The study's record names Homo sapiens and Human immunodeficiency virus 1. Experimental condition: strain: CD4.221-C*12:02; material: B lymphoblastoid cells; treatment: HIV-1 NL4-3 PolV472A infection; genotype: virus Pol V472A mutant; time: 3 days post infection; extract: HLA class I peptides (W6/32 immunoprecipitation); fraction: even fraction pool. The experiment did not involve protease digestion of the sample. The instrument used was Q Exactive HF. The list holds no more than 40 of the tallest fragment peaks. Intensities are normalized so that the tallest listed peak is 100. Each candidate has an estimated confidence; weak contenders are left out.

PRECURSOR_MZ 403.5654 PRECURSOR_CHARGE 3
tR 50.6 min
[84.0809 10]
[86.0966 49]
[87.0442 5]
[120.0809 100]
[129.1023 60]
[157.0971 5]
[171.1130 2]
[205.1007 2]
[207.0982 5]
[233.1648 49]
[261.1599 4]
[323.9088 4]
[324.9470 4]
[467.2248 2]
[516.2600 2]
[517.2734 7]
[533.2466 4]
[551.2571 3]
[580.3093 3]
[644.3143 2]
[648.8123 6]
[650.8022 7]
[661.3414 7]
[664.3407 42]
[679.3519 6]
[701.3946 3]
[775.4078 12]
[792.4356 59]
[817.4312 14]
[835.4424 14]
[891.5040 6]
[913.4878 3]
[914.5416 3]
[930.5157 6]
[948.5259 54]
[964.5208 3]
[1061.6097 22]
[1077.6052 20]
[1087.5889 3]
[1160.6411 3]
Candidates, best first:
1. FIGVKFRNDL (prob. 99%)
Modified residues: none
Bonds covered: 6 of 9
Protein match: C-C chemokine receptor type 7 (CCR7, P32248)
Residues: 328-337
Measured neutral mass: 1207.674 Da
Peak labels:
517.2734  y4
664.3407  y5
792.4356  y6
891.5040  y7
948.5259  y8
1061.6097  y9
261.1599  b2
775.4078  y6-NH3
930.5157  y8-H2O
233.1648  a2
129.1023  internal-GV-CO
157.0971  internal-GV
171.1130  internal-IG
533.2466  internal-FRND
84.0809  imm K-NH3
86.0966  imm L/I
120.0809  imm F
Another precursor seems to contribute: MLRDIIREY (3+), giving y3 467.2248, b4 516.2600, y4 580.3093, y7 964.5208, y8 1077.6052